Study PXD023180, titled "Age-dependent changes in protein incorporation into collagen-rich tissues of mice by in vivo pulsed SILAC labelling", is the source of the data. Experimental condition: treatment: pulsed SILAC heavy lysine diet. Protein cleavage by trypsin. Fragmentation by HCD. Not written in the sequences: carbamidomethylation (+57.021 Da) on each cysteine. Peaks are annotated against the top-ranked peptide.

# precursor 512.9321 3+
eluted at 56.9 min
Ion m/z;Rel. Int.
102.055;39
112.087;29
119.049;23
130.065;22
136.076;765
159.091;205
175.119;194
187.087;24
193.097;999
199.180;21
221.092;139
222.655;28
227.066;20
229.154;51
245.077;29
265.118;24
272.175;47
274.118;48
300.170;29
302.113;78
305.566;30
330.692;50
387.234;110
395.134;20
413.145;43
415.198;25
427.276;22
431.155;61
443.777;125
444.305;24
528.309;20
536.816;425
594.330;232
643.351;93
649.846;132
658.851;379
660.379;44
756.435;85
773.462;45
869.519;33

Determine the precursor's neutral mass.
1535.774 Da, the result of (m/z minus 1.00728) times 3.

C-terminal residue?
R, arginine.

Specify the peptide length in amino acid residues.
A total of 12 residues.

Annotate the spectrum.
immonium E = 102.06 | immonium R-NH3 = 112.09 | immonium Y = 136.08 | immonium W = 159.09 | y1 = 175.12 | a2 = 193.10 | b2 = 221.09 | y3^2 = 222.66 | internal-ED-H2O = 227.07 | internal-ED = 245.08 | internal-WL-CO = 272.18 | internal-DW-CO = 274.12 | internal-WL = 300.17 | internal-DW = 302.11 | y5^2 = 330.69 | y6^2 = 387.23 | internal-EDW-H2O = 413.15 | internal-DWL = 415.20 | y3-NH3 = 427.28 | internal-EDW = 431.16 | y7^2 = 443.78 | y3 = 444.31 | y8^2 = 536.82 | y9^2 = 594.33 | y5-NH3 = 643.35 | y10-H2O^2 = 649.85 | y10^2 = 658.85 | y5 = 660.38 | y6-NH3 = 756.44 | y6 = 773.46 | y7-NH3 = 869.52

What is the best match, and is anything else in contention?
GYEDWLLSEIRR (99%)

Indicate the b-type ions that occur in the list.
b2.

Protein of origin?
Alpha-actinin-3 (Actn3, O88990), residues 390 to 401.

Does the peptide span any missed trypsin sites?
1 skipped, after R11.

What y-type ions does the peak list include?
y1, y3, y5, y6, y7, y8, y9 and y10.